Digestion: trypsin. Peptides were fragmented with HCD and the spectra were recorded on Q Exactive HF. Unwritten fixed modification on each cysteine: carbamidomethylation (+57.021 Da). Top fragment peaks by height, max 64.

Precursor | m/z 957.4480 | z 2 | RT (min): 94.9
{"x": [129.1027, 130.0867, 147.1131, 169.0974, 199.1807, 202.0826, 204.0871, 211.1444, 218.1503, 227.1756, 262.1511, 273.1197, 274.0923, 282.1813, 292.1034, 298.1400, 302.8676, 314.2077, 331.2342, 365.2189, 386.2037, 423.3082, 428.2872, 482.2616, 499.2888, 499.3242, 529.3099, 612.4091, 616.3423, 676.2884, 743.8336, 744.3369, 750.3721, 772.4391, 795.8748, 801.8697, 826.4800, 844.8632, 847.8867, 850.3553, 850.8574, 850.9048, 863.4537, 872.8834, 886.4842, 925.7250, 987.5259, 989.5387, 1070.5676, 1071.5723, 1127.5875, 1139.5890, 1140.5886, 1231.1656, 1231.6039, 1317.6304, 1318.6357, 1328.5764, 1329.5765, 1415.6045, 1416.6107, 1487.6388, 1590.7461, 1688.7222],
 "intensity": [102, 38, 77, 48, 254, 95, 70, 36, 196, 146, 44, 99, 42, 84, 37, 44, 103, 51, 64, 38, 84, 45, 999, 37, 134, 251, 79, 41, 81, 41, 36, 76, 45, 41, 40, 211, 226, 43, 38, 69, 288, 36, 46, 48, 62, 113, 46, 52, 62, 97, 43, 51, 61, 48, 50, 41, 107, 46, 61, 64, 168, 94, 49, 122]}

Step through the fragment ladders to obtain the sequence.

The precursor at m/z 957.4480 with charge 2+ has a neutral mass of 1912.881 Da.

Stepping through the y ions from the C-terminus, beginning from water plus a proton (19.018):
y1 147.1131: +128.0953 = K
y2 218.1503: +71.0372 = A
y3 331.2342: +113.0839 = L/I
y4 428.2872: +97.0530 = P
y5 499.3242: +71.0370 = A
y6 612.4091: +113.0849 = L/I
y7 772.4391: +160.0300 = C(+57.02)
y8 886.4842: +114.0451 = N
y9 987.5259: +101.0417 = T
y ion 1328.5764: +341.0505 = an unresolved gap
y ion 1415.6045: +87.0281 = S
Taking the last y ion from MH+ leaves 498.28 = an unresolved gap

From the N-terminus, the b series, with one proton (1.007) as its origin:
b2 227.1756: +226.1683 = maybe L/I + L/I
b3 314.2077: +87.0321 = S
b5 499.2888: +185.0811 = possibly A + N, or G + Q

What the steps support is (226.1683 Da)S(185.0811 Da)S(341.0505 Da)TNCLAPLAK; they leave the rest open. L is written for L/I.

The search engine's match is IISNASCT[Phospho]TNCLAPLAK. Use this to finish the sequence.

226.1683: II, 226.168 by calculation
185.0811: NA, 185.080 by calculation
341.0505: C[Carbamidomethyl]T[Phospho], 341.045 by calculation
Calculated mass 1912.879 Da; observed 1912.881 Da.

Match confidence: high, 90%
Not ruled out: IISNASCTT[Phospho]NCLAPLAK, very low, 5%
Explained peaks under the best match: 147.1131 = y1 | 218.1503 = y2 | 331.2342 = y3 | 428.2872 = y4 | 499.3242 = y5 | 612.4091 = y6 | 772.4391 = y7 | 886.4842 = y8 | 987.5259 = y9 | 1328.5764 = y11 | 1415.6045 = y12 | 227.1756 = b2 | 314.2077 = b3 | 499.2888 = b5 | 129.1027 = y1-H2O | 130.0867 = y1-NH3 | 1070.5676 = y10-H3PO4 | 1317.6304 = y12-H3PO4 | 482.2616 = b5-NH3 | 199.1807 = a2 | 169.0974 = int. AP | 202.0826 = int. SN | 211.1444 = int. PL | 273.1197 = int. SNA | 282.1813 = int. LAP | 386.2037 = int. ISNA | 1329.5765 = y11 M+1